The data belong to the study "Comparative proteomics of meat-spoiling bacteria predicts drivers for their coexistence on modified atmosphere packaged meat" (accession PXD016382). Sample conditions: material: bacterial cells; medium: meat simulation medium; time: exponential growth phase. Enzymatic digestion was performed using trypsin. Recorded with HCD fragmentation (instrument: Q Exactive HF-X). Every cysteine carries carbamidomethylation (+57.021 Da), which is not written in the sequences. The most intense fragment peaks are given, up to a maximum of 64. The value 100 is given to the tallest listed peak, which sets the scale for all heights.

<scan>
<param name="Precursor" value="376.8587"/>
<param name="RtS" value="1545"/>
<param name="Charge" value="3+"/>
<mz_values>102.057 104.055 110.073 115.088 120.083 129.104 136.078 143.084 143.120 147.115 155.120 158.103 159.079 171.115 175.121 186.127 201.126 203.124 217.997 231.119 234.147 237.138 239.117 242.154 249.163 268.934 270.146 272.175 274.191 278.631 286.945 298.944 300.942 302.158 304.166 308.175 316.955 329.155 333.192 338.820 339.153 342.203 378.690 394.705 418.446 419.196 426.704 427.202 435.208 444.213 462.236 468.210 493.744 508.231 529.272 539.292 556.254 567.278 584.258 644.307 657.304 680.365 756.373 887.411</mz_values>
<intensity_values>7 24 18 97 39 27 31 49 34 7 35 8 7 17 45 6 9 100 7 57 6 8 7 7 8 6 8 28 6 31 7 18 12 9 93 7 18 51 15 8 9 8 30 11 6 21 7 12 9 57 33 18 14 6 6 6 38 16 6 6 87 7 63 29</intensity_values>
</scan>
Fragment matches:
175.121,y1
304.166,y2
419.196,y3
556.254,y4
278.631,y4++
657.304,y5
329.155,y5++
756.373,y6
378.690,y6++
887.411,y7
444.213,y7++
493.744,y8++
143.084,b2
242.154,b3
435.208,y7-H2O++
115.088,a2
143.120,internal AV-CO
171.115,internal AV
201.126,internal VT
203.124,internal VM-CO
231.119,internal VM
239.117,internal TH
302.158,internal AVM
102.057,E immonium
104.055,M immonium
110.073,H immonium
Rank 1: AAVMVTHDER
Chance of being right: 0.99
Molecular formula: C46H77N15O16S
Calculated mass: 1127.5393 Da
Error: +13.2 ppm
Matched intensity: 68%
Residues whose order the peaks leave open: none